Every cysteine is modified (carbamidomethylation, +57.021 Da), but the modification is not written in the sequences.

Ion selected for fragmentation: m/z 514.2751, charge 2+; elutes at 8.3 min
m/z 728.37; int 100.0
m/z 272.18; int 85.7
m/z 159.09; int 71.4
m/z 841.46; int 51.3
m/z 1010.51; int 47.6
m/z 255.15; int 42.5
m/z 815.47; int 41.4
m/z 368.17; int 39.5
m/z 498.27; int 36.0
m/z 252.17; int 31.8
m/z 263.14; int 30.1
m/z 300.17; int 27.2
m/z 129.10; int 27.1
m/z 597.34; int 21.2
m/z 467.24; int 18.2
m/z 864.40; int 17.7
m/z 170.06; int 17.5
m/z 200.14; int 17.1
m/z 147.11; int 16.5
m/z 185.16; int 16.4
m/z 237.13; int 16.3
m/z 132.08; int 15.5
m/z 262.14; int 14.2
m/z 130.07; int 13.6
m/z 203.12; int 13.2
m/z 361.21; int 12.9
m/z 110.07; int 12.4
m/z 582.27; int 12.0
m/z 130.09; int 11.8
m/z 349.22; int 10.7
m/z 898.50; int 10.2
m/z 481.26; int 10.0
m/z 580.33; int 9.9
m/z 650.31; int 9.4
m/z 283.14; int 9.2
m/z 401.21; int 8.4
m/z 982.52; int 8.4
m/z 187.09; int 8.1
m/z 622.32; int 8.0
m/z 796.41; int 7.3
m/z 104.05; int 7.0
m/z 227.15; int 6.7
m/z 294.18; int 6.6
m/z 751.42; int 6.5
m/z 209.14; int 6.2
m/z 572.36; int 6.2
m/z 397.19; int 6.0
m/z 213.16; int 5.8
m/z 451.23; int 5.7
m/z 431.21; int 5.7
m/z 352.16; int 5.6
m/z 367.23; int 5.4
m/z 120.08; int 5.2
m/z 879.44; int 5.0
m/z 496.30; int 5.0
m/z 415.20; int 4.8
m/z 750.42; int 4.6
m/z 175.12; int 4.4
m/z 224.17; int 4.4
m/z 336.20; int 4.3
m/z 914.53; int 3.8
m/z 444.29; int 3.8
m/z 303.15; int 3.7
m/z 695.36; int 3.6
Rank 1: WLMVHVDK
Assignment confidence: 0.99
Error: +3.5 ppm; Bond coverage: 7 of 7; Order taken from the database: none
Peaks accounted for: 104.05 (immonium M); 110.07 (immonium H); 129.10 (y1-H2O); 130.09 (y1-NH3); 147.11 (y1); 159.09 (immonium W); 209.14 (internal VH-CO); 237.13 (internal VH); 262.14 (y2); 272.18 (a2); 300.17 (b2); 336.20 (internal VHV); 352.16 (internal HVD); 361.21 (y3); 368.17 (internal MVH); 431.21 (b3); 451.23 (internal VHVD); 467.24 (internal MVHV); 481.26 (internal LMVH); 498.27 (y4); 597.34 (y5); 728.37 (y6); 841.46 (y7)

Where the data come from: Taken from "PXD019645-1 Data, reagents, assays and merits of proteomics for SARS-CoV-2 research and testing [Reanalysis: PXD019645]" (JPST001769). Protein cleavage by trypsin. Acquisition was done on Orbitrap Fusion Lumos.